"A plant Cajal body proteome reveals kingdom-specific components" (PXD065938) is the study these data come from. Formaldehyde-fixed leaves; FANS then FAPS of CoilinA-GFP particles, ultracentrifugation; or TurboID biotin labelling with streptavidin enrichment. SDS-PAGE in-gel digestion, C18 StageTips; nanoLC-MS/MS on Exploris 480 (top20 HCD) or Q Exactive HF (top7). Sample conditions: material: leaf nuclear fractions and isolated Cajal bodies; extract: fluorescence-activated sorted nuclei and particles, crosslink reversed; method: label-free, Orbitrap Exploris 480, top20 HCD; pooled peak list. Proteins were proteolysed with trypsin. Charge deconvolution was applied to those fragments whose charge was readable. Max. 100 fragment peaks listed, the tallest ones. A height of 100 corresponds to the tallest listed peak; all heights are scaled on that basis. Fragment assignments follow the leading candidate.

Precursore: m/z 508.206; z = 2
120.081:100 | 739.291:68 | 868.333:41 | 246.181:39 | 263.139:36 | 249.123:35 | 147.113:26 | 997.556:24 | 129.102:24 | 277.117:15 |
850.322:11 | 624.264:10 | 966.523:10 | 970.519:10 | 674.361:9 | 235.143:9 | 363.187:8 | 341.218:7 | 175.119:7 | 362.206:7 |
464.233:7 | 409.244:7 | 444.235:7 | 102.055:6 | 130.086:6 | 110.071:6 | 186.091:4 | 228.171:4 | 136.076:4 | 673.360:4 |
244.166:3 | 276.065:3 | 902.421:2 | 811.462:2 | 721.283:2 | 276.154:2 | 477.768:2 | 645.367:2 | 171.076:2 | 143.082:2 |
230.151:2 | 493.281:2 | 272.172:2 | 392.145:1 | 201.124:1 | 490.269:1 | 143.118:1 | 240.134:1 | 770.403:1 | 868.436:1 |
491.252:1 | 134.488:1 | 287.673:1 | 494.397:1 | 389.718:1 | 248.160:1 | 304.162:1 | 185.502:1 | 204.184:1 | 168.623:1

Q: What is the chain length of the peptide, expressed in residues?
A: 8 residues long.

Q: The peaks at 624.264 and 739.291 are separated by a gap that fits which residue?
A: The residue matching the gap of 115.027 is aspartate (D), residue mass 115.027.

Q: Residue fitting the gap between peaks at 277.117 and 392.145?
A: Gap 115.028: aspartate (D), residue mass 115.027.

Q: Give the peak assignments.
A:
- 147.113: y1 +K
- 276.154: y2 +E
- 363.187: y3 +S
- 464.233: y4 +T
- 624.264: y5 +C(+57.02)
- 739.291: y6 +D
- 868.333: y7 +E
- 277.117: b2 +FE
- 392.145: b3 +D
- 129.102: y1-H2O
- 130.086: y1-NH3
- 721.283: y6-H2O
- 850.322: y7-H2O
- 249.123: a2
- 276.065: internal-DC(+57.02)
- 102.055: immonium E
- 120.081: immonium F

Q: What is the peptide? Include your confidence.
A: FEDC(+57.02)TSEK
Match probability: 0.99

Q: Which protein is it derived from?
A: RNA helicase (LOC104246038, A0A1U7Y7H1, Nicotiana sylvestris), residues 493 to 500 (other genes whose proteins hold it: 3).

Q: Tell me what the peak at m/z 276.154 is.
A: Ion: y2. m/z: 276.154. Corresponds to the last 2 residues (EK), charge 1+.